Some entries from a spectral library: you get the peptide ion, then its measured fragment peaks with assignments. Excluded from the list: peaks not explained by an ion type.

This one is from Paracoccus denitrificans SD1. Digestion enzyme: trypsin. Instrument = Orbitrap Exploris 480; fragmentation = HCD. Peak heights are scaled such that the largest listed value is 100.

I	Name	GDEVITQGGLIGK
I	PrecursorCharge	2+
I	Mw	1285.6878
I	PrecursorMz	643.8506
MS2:
* mz:985.61 int:13.0 y10
* mz:886.54 int:74.9 y9
* mz:773.45 int:89.0 y8
* mz:672.40 int:17.3 y7
* mz:655.38 int:10.4 y7-NH3
* mz:544.34 int:33.6 y6
* mz:514.25 int:6.7 b5
* mz:487.32 int:6.1 y5
* mz:486.26 int:5.7 a5
* mz:401.17 int:46.2 b4
* mz:383.16 int:7.2 b4-H2O
* mz:373.17 int:18.7 a4
* mz:341.22 int:29.0 internal GGLI
* mz:317.22 int:18.5 y3
* mz:302.10 int:100.0 b3
* mz:284.20 int:4.0 internal GLI
* mz:284.09 int:6.6 b3-H2O
* mz:274.10 int:6.5 a3
* mz:245.08 int:5.2 internal DE
* mz:229.12 int:19.2 internal EV
* mz:228.13 int:9.2 internal GGL
* mz:215.14 int:4.5 internal IT
* mz:213.16 int:6.3 internal VI
* mz:204.13 int:43.3 y2
* mz:201.12 int:7.2 internal EV-CO
* mz:186.12 int:6.1 y2-H2O
* mz:185.16 int:5.3 internal VI-CO
* mz:173.06 int:59.2 b2
* mz:171.11 int:7.9 internal GL
* mz:147.11 int:7.4 y1
* mz:145.06 int:8.8 a2
* mz:129.10 int:12.3 y1-H2O
* mz:102.06 int:23.0 E immonium
Probability correct: 99%

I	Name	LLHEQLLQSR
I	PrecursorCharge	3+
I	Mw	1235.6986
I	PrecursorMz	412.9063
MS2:
* mz:873.48 int:4.6 y7
* mz:744.44 int:2.0 y6
* mz:734.42 int:14.0 b6
* mz:717.39 int:2.9 b6-NH3
* mz:621.33 int:24.2 b5
* mz:616.38 int:4.1 y5
* mz:604.31 int:2.3 b5-NH3
* mz:593.34 int:3.7 a5
* mz:562.32 int:3.2 y9^2
* mz:508.25 int:5.4 internal LHEQ
* mz:505.77 int:5.8 y8^2
* mz:503.29 int:28.1 y4
* mz:493.28 int:4.9 b4
* mz:486.27 int:2.5 y4-NH3
* mz:395.17 int:5.0 internal HEQ
* mz:390.21 int:55.8 y3
* mz:380.19 int:2.7 internal LHE
* mz:377.16 int:2.0 internal HEQ-H2O
* mz:373.18 int:9.7 y3-NH3
* mz:372.20 int:6.2 y3-H2O
* mz:364.23 int:5.5 b3
* mz:311.17 int:4.2 b5^2
* mz:267.11 int:4.5 internal HE
* mz:262.15 int:14.8 y2
* mz:251.15 int:4.8 internal LH
* mz:245.12 int:2.5 y2-NH3
* mz:199.18 int:4.8 a2
* mz:175.12 int:15.4 y1
* mz:158.09 int:4.7 y1-NH3
* mz:110.07 int:12.9 H immonium
* mz:102.06 int:4.0 E immonium
* mz:101.07 int:4.9 Q immonium
* mz:86.10 int:100.0 L/I immonium
Probability correct: 99%

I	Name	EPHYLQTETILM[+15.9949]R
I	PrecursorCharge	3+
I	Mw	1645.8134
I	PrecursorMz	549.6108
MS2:
* mz:879.46 int:17.5 y7
* mz:851.41 int:12.0 b7-H2O
* mz:815.46 int:22.7 y7-CH4SO
* mz:778.41 int:19.4 y6
* mz:768.37 int:14.8 b6
* mz:760.41 int:11.9 y6-H2O
* mz:750.35 int:24.2 b6-H2O
* mz:714.42 int:24.7 y6-CH4SO
* mz:649.37 int:100.0 y5
* mz:640.32 int:19.7 b5
* mz:639.32 int:30.0 internal PHYLQ
* mz:622.30 int:53.6 b5-H2O
* mz:585.37 int:83.2 y5-CH4SO
* mz:542.27 int:10.4 internal HYLQ
* mz:541.25 int:9.7 b9-H2O^2
* mz:509.21 int:51.5 b4-H2O
* mz:484.32 int:37.8 y4-CH4SO
* mz:435.24 int:96.6 y3
* mz:426.20 int:12.6 b7-H2O^2
* mz:371.24 int:52.5 y3-CH4SO
* mz:346.15 int:19.5 b3-H2O
* mz:322.15 int:24.9 y2
* mz:258.16 int:11.9 y2-CH4SO
* mz:175.12 int:41.1 y1
* mz:136.08 int:17.6 Y immonium
Probability correct: 99%